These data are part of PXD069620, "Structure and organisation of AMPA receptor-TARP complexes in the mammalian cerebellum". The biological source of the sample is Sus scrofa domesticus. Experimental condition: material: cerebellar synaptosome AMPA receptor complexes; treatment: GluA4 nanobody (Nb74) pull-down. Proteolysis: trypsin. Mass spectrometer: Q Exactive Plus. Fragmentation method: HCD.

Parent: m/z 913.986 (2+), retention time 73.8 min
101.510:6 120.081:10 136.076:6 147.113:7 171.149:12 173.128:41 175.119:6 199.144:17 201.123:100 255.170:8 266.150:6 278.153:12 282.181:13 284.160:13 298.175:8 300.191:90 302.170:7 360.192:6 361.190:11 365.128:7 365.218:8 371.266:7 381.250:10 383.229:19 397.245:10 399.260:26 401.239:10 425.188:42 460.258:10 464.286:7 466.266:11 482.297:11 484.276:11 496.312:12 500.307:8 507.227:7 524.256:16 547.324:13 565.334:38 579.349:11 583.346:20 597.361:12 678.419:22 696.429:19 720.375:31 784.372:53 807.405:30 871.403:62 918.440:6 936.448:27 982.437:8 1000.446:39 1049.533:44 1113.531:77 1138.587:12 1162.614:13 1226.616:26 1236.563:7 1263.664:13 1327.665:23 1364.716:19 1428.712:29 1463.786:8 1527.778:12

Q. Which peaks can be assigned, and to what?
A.
mz,ion
147.11,y1
278.15,y2
425.19,y3
524.26,y4
784.37,y6
871.40,y7
1000.45,y8
1113.53,y9
1226.62,y10
1327.67,y11
1428.71,y12
1527.78,y13
201.12,b2
300.19,b3
399.26,b4
500.31,b5
361.19,y3-CH4SO
460.26,y4-CH4SO
507.23,y4-NH3
720.38,y6-CH4SO
807.41,y7-CH4SO
936.45,y8-CH4SO
982.44,y8-H2O
1049.53,y9-CH4SO
1162.61,y10-CH4SO
1263.66,y11-CH4SO
1364.72,y12-CH4SO
1463.79,y13-CH4SO
282.18,b3-H2O
381.25,b4-H2O
482.30,b5-H2O
583.35,b6-H2O
696.43,b7-H2O
173.13,a2
371.27,a4
171.15,internal VV-CO
199.14,internal VV
284.16,internal VTT-H2O
302.17,internal VTT
360.19,internal PYV
401.24,internal VVTT
136.08,imm(Y)

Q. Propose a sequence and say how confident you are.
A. TVVVTTILESPYVM[Oxidation]MK
Estimated confidence: 95%
Runners-up: TVVVTTILESPYVMM[Oxidation]K - 5%
Same sequence; the site is what is uncertain.

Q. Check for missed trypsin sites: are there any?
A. No, none.

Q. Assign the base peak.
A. The annotation at m/z 201.123 is b2, which stands for the first 2 residues (TV), charge 1+.

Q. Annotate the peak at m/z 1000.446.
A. Peak at m/z 1000.446, assigned y8: the last 8 residues (ESPYVMMK), charge 1+.

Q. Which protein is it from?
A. Glutamate receptor (GRIA2, A0A4X1U552), residues 415 to 430.